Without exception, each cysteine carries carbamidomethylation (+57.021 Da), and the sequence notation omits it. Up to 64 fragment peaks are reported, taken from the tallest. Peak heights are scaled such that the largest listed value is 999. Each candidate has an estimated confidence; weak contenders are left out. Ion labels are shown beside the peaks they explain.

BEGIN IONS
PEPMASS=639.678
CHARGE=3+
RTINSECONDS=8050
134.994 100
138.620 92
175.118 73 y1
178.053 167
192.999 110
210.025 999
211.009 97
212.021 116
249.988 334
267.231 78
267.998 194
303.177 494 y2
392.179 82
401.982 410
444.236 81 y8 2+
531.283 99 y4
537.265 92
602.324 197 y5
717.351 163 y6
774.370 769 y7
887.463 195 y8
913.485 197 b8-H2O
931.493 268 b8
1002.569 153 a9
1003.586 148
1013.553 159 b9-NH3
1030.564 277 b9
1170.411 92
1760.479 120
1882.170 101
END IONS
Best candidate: ETLGRIFNVLGDAIDQR (almost certain)
Mods: none
Molecular formula: C83H137N25O27
Monoisotopic mass: 1916.0116 Da
Bonds covered: 8 of 16
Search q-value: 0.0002
Precursor neutral mass: 1916.012 Da

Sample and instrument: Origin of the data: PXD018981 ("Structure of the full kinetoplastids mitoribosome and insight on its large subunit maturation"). Species listed for the study: Leishmania tarentolae and Trypanosoma cruzi cruzi. The peptides result from digestion with trypsin. The instrument in this experiment was Q Exactive.